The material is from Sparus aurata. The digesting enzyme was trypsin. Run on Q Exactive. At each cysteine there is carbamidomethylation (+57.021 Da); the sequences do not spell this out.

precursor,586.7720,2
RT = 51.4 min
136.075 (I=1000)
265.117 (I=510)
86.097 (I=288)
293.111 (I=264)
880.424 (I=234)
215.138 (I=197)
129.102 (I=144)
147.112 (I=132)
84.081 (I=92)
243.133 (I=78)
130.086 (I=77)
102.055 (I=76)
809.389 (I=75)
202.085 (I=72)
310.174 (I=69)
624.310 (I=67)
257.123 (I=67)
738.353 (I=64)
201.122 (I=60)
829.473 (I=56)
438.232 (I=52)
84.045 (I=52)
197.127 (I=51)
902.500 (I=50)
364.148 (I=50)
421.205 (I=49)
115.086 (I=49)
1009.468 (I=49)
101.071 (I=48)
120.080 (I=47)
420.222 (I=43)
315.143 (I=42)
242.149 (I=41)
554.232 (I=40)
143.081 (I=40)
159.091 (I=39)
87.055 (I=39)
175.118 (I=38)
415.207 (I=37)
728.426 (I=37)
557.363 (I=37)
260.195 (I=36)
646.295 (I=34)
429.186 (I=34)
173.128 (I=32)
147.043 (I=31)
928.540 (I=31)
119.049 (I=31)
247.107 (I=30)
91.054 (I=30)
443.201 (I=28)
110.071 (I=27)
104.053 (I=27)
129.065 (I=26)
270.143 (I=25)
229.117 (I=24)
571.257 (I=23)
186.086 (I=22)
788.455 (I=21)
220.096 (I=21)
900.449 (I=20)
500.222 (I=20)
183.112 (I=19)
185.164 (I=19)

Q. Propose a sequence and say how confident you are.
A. YEAANWQYK (confidence 99%)

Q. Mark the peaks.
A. 84.045 (immonium E-18); 84.081 (immonium K-17); 87.055 (immonium N); 101.071 (immonium Q); 102.055 (immonium E); 115.086 (int. AA-28); 129.102 (y1-18); 130.086 (y1-17); 136.075 (immonium Y); 143.081 (int. AA); 147.112 (y1); 159.091 (immonium W); 186.086 (int. AN); 257.123 (int. AAN); 265.117 (a2); 293.111 (b2); 310.174 (y2); 315.143 (int. WQ); 364.148 (b3); 420.222 (y3-18); 421.205 (y3-17); 429.186 (int. NWQ); 438.232 (y3); 443.201 (int. AANW); 500.222 (int. ANWQ); 624.310 (y4); 738.353 (y5); 809.389 (y6); 880.424 (y7); 1009.468 (y8)
Probably mixed in: EIVTGNPTVIK/2 at m/z 585.84, with 243.133 (b2); 260.195 (y2); 557.363 (y5); 728.426 (y7); 829.473 (y8); 928.540 (y9)